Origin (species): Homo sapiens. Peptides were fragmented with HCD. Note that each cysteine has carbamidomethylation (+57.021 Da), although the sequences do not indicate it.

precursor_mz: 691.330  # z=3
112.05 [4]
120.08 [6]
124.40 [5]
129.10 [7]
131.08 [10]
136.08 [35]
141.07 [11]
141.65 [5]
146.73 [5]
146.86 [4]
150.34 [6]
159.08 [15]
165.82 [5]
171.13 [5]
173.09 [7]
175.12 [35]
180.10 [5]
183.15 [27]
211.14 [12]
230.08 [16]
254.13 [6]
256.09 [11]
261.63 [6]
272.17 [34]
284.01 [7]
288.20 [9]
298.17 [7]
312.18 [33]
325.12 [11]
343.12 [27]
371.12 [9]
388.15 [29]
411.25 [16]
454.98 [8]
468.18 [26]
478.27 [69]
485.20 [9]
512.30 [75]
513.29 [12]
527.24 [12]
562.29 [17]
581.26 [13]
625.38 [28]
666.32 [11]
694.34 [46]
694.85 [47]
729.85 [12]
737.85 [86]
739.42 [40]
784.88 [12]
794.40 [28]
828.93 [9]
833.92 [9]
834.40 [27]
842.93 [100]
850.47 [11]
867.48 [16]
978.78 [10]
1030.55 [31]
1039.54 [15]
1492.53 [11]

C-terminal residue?
R, that is, arginine.

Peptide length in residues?
19 residues in total.

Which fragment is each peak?
- 175.12: y1 +R
- 312.18: y2 +H
- 411.25: y3 +V
- 512.30: y4 +T
- 625.38: y5 +I
- 739.42: y6 +N
- 867.48: y7 +Q
- 1030.55: y8 +Y
- 694.34: y12(2+)
- 737.85: y13(2+) +S
- 794.40: y14(2+) +L
- 842.93: y15(2+) +P
- 159.08: b2 +GT
- 388.15: b4 +DN
- 485.20: b5 +P
- 833.92: y15-H2O(2+)
- 834.40: y15-NH3(2+)
- 141.07: b2-H2O
- 256.09: b3-H2O
- 371.12: b4-NH3
- 468.18: b5-NH3
- 581.26: b6-NH3
- 131.08: a2
- 183.15: PL-CO internal
- 211.14: PL internal
- 230.08: DN internal
- 527.24: PLSGGD internal
- 136.08: Y immonium
- 694.85: y12(2+) isotope

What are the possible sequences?
GTDNPLSGGDQYQNITVHR (prob. 99%)

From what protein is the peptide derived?
X-ray repair cross-complementing protein 5 (XRCC5, P13010), residues 63 to 81.

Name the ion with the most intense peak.
m/z: 842.93 | Ion: y15(2+) | Description: the last 15 residues (PLSGGDQYQNITVHR), charge 2+